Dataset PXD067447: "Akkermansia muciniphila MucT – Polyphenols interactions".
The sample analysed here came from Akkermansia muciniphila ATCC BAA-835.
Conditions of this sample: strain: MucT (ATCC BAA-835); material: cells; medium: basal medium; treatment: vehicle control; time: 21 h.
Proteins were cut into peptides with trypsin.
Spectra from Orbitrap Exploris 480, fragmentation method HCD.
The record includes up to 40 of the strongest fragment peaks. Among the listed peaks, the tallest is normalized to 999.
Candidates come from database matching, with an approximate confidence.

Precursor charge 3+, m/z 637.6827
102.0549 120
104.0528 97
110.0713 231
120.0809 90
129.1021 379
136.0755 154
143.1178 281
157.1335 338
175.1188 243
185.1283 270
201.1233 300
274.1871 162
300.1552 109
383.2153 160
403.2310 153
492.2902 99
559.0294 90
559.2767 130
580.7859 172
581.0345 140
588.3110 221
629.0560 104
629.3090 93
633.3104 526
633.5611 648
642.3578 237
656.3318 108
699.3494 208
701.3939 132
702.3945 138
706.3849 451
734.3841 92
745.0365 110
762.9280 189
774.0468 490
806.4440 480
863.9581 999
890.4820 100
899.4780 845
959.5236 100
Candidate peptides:
1. IADSLQTALRINPDEVR (prob. 75%)
2. LADSLQTALRINPDEVR (prob. 20%)
Measured neutral mass: 1910.026 Da
Ion assignments, taking the likeliest candidate: y15^2+ at 863.9581 | y16^2+ at 899.4780 | y14^2+ at 806.4440 | y12^2+ at 706.3849 | a2 at 157.1335 | SL internal at 201.1233 | b2 at 185.1283 | y1 at 175.1188 | y11^2+ at 642.3578 | y13^2+ at 762.9280 | y2 at 274.1871 | y3 at 403.2310 | immonium E at 102.0549 | b3 at 300.1552